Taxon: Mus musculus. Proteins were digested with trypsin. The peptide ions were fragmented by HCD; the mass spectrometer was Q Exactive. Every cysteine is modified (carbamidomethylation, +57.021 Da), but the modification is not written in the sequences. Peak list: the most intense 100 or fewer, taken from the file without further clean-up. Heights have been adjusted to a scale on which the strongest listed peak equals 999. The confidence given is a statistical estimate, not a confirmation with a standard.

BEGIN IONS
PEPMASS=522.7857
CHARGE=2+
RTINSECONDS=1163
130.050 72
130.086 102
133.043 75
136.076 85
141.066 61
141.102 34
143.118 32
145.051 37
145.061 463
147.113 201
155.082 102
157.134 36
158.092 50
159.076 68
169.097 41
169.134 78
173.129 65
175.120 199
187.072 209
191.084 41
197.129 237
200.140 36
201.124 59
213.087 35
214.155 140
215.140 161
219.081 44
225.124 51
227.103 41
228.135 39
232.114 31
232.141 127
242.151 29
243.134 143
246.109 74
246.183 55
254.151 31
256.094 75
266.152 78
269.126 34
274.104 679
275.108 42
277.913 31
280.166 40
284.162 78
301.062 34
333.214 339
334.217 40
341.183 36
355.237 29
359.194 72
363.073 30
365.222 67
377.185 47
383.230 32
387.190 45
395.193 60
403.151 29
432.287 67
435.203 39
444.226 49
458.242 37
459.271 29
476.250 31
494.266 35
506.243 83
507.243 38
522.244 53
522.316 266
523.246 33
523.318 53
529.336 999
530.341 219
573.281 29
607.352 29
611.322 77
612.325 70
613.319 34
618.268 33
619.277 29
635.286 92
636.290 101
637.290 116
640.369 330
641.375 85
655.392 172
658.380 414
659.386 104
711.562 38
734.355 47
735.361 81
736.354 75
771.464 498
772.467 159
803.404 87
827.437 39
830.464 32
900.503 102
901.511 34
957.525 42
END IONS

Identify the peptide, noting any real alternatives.
#1 SGEIEPVSVK (99%)

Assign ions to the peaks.
130.086 [y1-NH3+], 145.061 [b2+], 147.113 [y1+], 159.076 [int. GE-CO], 169.134 [int. PV-CO], 187.072 [int. GE], 197.129 [int. PV], 215.140 [int. EI-CO], 225.124 [int. EI-H2O], 227.103 [int. EP], 243.134 [int. EI], 246.109 [a3+], 246.183 [y2+], 256.094 [b3-H2O+], 266.152 [int. PVS-H2O], 274.104 [b3+], 275.108 [b3+ M+1], 284.162 [int. PVS], 333.214 [y3+], 334.217 [y3+ M+1], 359.194 [a4+], 383.230 [int. PVSV], 387.190 [b4+], 432.287 [y4+], 529.336 [y5+], 530.341 [y5+ M+1], 640.369 [y6-H2O+], 641.375 [y6-H2O+ M+1], 658.380 [y6+], 659.386 [y6+ M+1], 771.464 [y7+], 772.467 [y7+ M+1], 900.503 [y8+], 901.511 [y8+ M+1], 957.525 [y9+]